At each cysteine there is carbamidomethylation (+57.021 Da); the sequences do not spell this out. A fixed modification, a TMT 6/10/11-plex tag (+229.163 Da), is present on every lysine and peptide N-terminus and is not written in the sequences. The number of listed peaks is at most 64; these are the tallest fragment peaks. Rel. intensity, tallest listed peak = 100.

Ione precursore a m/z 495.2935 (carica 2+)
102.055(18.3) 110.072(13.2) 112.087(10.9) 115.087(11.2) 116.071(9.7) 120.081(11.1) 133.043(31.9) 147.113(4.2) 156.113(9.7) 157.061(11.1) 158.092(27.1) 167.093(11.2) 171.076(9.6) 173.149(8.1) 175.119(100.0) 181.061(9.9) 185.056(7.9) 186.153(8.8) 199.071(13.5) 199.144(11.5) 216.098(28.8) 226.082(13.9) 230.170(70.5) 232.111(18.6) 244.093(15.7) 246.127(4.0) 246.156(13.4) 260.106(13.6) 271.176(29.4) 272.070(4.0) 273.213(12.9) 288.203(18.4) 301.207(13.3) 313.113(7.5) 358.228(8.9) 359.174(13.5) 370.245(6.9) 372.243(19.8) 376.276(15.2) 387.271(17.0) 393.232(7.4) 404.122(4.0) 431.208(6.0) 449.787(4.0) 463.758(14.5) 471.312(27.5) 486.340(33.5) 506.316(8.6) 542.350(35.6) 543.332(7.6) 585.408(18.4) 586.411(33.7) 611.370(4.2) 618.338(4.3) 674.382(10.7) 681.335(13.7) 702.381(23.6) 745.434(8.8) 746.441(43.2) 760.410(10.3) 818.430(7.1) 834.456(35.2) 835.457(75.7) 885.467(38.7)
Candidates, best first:
1. AAVACLR: 99%
Chemical formula: C39[13C]4H77N12[15N]O11S
Calculated monoisotopic mass: 988.5691 Da
Explained intensity: 38%
Bonds covered: 6 of 6
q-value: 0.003
From protein: HEAT repeat containing 5B (Heatr5b, A0ABK0LGW6)
Residues: 1093-1099
Taxon: Rattus norvegicus
Neutral mass: 988.572 Da
Order not shown by the fragments: none
Assigned peaks: 175.119 (y(1)), 288.203 (y(2)), 618.338 (y(5)), 301.207 (b(1)), 372.243 (b(2)), 471.312 (b(3)), 542.350 (b(4)), 702.381 (b(5)), 158.092 (y(1)-NH3), 271.176 (y(2)-NH3), 431.208 (y(3)-NH3), 273.213 (a(1)), 674.382 (a(5)), 112.087 (immonium R-NH3), 133.043 (immonium C(cam)), 230.170 (whole tag)

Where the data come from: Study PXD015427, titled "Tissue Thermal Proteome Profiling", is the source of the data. Origin (species): Rattus norvegicus. Digestion: trypsin. Data were collected with HCD fragmentation on Q Exactive.